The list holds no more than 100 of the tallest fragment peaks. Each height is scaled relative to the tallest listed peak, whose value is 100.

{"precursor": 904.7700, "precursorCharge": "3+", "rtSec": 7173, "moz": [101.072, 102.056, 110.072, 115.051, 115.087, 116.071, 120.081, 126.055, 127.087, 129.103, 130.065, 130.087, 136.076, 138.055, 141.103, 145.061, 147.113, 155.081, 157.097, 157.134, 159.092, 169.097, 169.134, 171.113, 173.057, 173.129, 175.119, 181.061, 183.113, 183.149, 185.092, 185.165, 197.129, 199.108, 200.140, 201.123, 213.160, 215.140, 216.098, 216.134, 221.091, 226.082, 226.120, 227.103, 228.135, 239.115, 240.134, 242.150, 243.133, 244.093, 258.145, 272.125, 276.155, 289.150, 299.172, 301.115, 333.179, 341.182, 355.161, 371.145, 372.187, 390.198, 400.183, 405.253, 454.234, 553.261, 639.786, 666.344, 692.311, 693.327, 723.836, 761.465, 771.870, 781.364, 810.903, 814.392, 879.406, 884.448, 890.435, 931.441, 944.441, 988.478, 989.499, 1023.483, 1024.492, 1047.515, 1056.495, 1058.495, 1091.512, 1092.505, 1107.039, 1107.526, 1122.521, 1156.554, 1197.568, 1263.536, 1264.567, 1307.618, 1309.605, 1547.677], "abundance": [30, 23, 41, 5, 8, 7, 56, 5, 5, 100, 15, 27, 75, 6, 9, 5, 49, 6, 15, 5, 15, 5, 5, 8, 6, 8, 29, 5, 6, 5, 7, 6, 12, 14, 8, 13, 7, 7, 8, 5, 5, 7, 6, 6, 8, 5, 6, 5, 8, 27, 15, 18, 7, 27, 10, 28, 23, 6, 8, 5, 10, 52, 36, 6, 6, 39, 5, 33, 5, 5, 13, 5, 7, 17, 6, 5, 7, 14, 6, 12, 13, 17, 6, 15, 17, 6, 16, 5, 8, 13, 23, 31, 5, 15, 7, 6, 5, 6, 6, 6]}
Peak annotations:
147.113  y1 +K
276.155  y2 +E
333.179  y3 +G
390.198  y4 +G
553.261  y5 +Y
666.344  y6 +L
781.364  y7 +D
944.441  y8 +Y
1091.512  y9 +F
1263.536  y11 +GD
931.441  y16(2+)
1056.495  y18(2+) +HI
1107.039  y19(2+) +T
1156.554  y20(2+) +V
157.097  b2 +VG
272.125  b3 +D
400.183  b4 +Q
810.903  b15(2+)
884.448  b16(2+) +F
1023.483  b18(2+) +YD
130.087  y1-NH3
258.145  y2-H2O
372.187  y4-H2O
1047.515  y18-H2O(2+)
989.499  b9-NH3
129.103  a2
115.051  int. GG
145.061  int. SG
173.057  int. GD
173.129  int. VT-CO
183.113  int. VT-H2O
200.140  int. QV-CO
201.123  int. VT
216.098  int. DQ-CO
221.091  int. YG
228.135  int. QV
239.115  int. TH
242.150  int. IQ
244.093  int. DQ
301.115  int. GDQ
101.072  Imm-Q
102.056  Imm-E
110.072  Imm-H
120.081  Imm-F
136.076  Imm-Y
Shortlist:
1. VGDQVTHIRIQNSGDFYDLYGGEK picked at isotope +1 (fairly high)
Modified residues: none | Calculated monoisotopic mass: 2710.2987 Da | Matched intensity: 67% | Bonds covered: 16 of 23 | Protein: Tyrosine-protein phosphatase non-receptor type 6 (PTPN6, P29350)

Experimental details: Material from Homo sapiens was analysed. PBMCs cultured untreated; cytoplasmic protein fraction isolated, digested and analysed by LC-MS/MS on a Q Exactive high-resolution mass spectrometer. Recorded for this sample: material: peripheral blood mononuclear cells; treatment: untreated control; extract: cytoplasmic proteins; method: LC-MS/MS, Q Exactive. Cleaved with trypsin. Fragmentation was carried out by HCD.